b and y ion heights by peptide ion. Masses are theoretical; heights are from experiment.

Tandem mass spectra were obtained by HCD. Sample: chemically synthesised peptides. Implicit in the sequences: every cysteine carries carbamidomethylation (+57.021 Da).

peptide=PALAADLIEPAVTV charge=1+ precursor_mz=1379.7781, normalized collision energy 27
[169.097,0.040] (b2); [282.181,0.100] (b3); [353.218,0.140] (b4); [424.255,0.140] (b5); [486.292,0.220] (y5); [539.282,0.540] (b6); [615.335,0.070] (y6); [652.366,0.680] (b7);
[765.451,0.500] (b8); [894.493,1.000] (b9); [991.546,0.070] (b10); [1062.583,0.200] (b11); [1161.651,0.200] (b12); [1262.699,0.050] (b13)

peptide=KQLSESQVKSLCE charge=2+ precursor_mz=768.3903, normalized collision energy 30
[148.060,0.171] (y1); [257.161,0.171] (b2); [308.091,1.000] (y2); [370.245,0.250] (b3); [421.175,0.105] (y3); [457.277,0.066] (b4); [508.207,0.079] (y4); [514.790,0.013] (b9^2+);
[558.306,0.118] (b10^2+); [586.320,0.118] (b5); [614.848,0.092] (b11^2+); [636.302,0.382] (y5); [673.352,0.053] (b6); [694.864,0.579] (b12^2+); [704.343,0.250] (y12^2+); [735.371,0.132] (y6);
[801.410,0.105] (b7); [863.429,0.039] (y7); [900.479,0.250] (b8); [950.461,0.118] (y8); [1028.573,0.105] (b9); [1079.504,0.053] (y9); [1115.605,0.039] (b10); [1166.536,0.092] (y10);
[1228.690,0.026] (b11); [1279.620,0.026] (y11)

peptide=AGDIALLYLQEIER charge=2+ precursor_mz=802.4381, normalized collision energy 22
[175.119,0.110] (y1); [244.093,0.130] (b3); [304.162,0.190] (y2); [357.177,0.220] (b4); [417.246,0.120] (y3); [428.214,0.450] (b5); [541.298,0.680] (b6); [546.288,0.250] (y4);
[588.835,0.010] (y9^2+); [624.353,0.020] (y10^2+); [654.382,0.610] (b7); [674.347,0.440] (y5); [680.895,0.030] (y11^2+); [787.431,0.490] (y6); [817.445,0.280] (b8); [930.529,0.180] (b9);
[950.494,1.000] (y7); [1058.588,0.060] (b10); [1063.578,0.580] (y8); [1176.662,0.350] (y9); [1187.631,0.050] (b11); [1247.699,0.240] (y10); [1300.715,0.040] (b12); [1429.757,0.020] (b13)

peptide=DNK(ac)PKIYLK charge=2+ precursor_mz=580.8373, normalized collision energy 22
[147.113,0.230] (y1); [230.077,0.050] (b2); [260.197,0.080] (y2); [400.183,0.320] (b3); [423.260,0.070] (y3); [451.243,0.020] (b7^2+); [466.302,0.170] (y7^2+); [507.785,0.040] (b8^2+);
[523.324,1.000] (y8^2+); [536.344,0.030] (y4); [738.414,0.050] (b6); [761.492,0.450] (y6); [901.478,0.100] (b7); [931.598,0.040] (y7); [1014.562,0.210] (b8)

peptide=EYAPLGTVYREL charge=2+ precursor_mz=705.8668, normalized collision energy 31
[293.113,0.270] (b2); [364.150,0.030] (b3); [417.246,0.060] (y3); [524.295,0.410] (y9^2+); [559.814,0.080] (y10^2+); [580.309,0.140] (y4); [679.377,0.130] (y5); [780.425,0.160] (y6);
[837.446,0.950] (y7); [950.531,0.330] (y8); [1047.583,1.000] (y9); [1118.620,0.210] (y10)

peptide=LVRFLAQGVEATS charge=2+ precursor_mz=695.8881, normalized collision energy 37
[106.050,0.080] (y1); [207.098,0.380] (y2); [213.160,0.050] (b2); [350.729,0.020] (b6^2+); [369.261,0.130] (b3); [414.758,0.050] (b7^2+); [443.269,0.200] (b8^2+); [516.329,0.070] (b4);
[629.413,0.160] (b5); [700.450,0.270] (b6); [828.509,0.330] (b7); [885.531,1.000] (b8); [984.599,0.290] (b9); [1113.641,0.490] (b10); [1184.679,0.090] (b11)

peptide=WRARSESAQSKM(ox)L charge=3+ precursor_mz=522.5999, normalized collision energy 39
[132.102,0.030] (y1); [279.137,0.100] (y2); [285.667,0.020] (b4^2+); [329.183,0.010] (b5^2+); [343.188,0.020] (b2); [393.704,0.060] (b6^2+); [437.220,0.040] (b7^2+); [455.221,0.010] (y8^2+);
[472.738,0.100] (b8^2+); [494.264,0.030] (y4); [536.768,0.310] (b9^2+); [580.284,0.250] (b10^2+); [644.331,1.000] (b11^2+)

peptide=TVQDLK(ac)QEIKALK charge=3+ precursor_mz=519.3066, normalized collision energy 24
[147.113,0.010] (y1); [201.123,0.130] (b2); [329.182,0.010] (b3); [500.314,0.030] (y8^2+); [556.856,0.040] (y9^2+); [614.369,0.170] (y10^2+); [678.398,1.000] (y11^2+); [701.456,0.010] (y6);
[727.932,0.040] (y12^2+); [829.514,0.010] (y7)

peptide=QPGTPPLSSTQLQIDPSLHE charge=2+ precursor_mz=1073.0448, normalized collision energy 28
[148.060,0.040] (y1); [226.119,0.030] (b2); [285.119,0.290] (y2); [384.188,0.080] (b4); [398.203,0.050] (y3); [485.235,0.020] (y4); [582.288,0.750] (y5); [691.377,0.020] (b7);
[697.315,0.210] (y6); [778.409,0.030] (b8); [810.399,0.070] (y7); [832.928,0.020] (y15^2+); [881.455,1.000] (y16^2+); [931.978,0.020] (y17^2+); [938.458,0.060] (y8); [960.489,0.020] (y18^2+);
[999.518,0.130] (b19^2+); [1009.015,0.040] (y19^2+); [1051.542,0.060] (y9); [1179.600,0.030] (y10); [1280.648,0.040] (y11); [1367.680,0.070] (y12); [1454.712,0.120] (y13); [1563.801,0.020] (b15);
[1567.796,0.030] (y14); [1664.849,0.080] (y15); [1761.902,0.180] (y16)

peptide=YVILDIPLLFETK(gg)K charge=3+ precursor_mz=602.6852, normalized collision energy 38
[263.139,0.560] (b2); [376.223,0.270] (b3); [389.251,0.350] (y2); [489.307,0.180] (b4); [490.298,0.550] (y3); [545.319,0.260] (y8^2+); [604.334,0.380] (b5); [619.341,0.410] (y4);
[717.418,0.310] (b6); [766.409,0.920] (y5); [814.471,0.120] (b7); [879.493,0.590] (y6); [992.578,0.260] (y7); [1089.630,1.000] (y8)

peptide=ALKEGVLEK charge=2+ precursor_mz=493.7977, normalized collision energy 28
[147.113,0.210] (y1); [185.128,0.180] (b2); [276.155,0.120] (y2); [313.223,0.040] (b3); [389.239,0.100] (y3); [401.737,1.000] (y7^2+); [442.266,0.100] (b4); [458.279,0.340] (y8^2+);
[488.308,0.020] (y4); [499.287,0.010] (b5); [545.329,0.250] (y5); [598.356,0.060] (b6); [674.372,0.510] (y6); [711.440,0.050] (b7); [802.467,0.530] (y7); [840.483,0.050] (b8);
[915.551,0.020] (y8)

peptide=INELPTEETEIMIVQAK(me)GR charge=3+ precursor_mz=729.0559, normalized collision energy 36
[175.119,0.070] (y1); [228.134,0.840] (b2); [232.140,0.100] (y2); [357.177,1.000] (b3); [374.251,0.070] (y3); [445.288,0.170] (y4); [470.261,0.030] (b4); [515.315,0.080] (y9^2+);
[573.347,0.220] (y5); [579.837,0.030] (y10^2+); [630.361,0.090] (y11^2+); [672.415,0.430] (y6); [694.882,0.040] (y12^2+); [759.403,0.180] (y13^2+); [785.499,0.400] (y7); [809.927,0.170] (y14^2+);
[858.453,1.000] (y15^2+); [914.995,0.120] (y16^2+); [916.540,0.740] (y8); [1029.624,0.430] (y9); [1158.666,0.250] (y10); [1259.714,0.300] (y11); [1388.757,0.130] (y12); [1517.799,0.100] (y13);
[1618.847,0.040] (y14)

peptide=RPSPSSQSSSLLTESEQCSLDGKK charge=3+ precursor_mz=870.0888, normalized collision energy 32
[147.113,0.156] (y1); [254.161,0.094] (b2); [332.229,0.344] (y3); [341.193,0.062] (b3); [414.204,0.312] (b8^2+); [447.256,0.188] (y4); [501.236,0.156] (b10^2+); [532.756,0.062] (y9^2+);
[557.778,0.188] (b11^2+); [560.340,0.125] (y5); [576.272,0.156] (y10^2+); [612.310,0.125] (b6); [614.320,0.219] (b12^2+); [640.793,0.125] (y11^2+); [647.372,0.188] (y6); [664.844,0.250] (b13^2+);
[691.317,0.312] (y12^2+); [740.369,0.281] (b7); [747.859,0.125] (y13^2+); [807.403,0.344] (y7); [827.401,0.156] (b8); [837.402,0.062] (b16^2+); [847.917,0.062] (y15^2+); [914.433,0.250] (b9);
[935.461,0.281] (y8); [1001.465,0.812] (b10); [1042.494,0.094] (y19^2+); [1064.504,0.250] (y9); [1114.549,1.000] (b11); [1151.536,0.781] (y10); [1227.633,0.438] (b12); [1280.579,0.562] (y11);
[1328.680,0.094] (b13); [1381.626,0.812] (y12); [1457.723,0.125] (b14); [1494.710,0.312] (y13)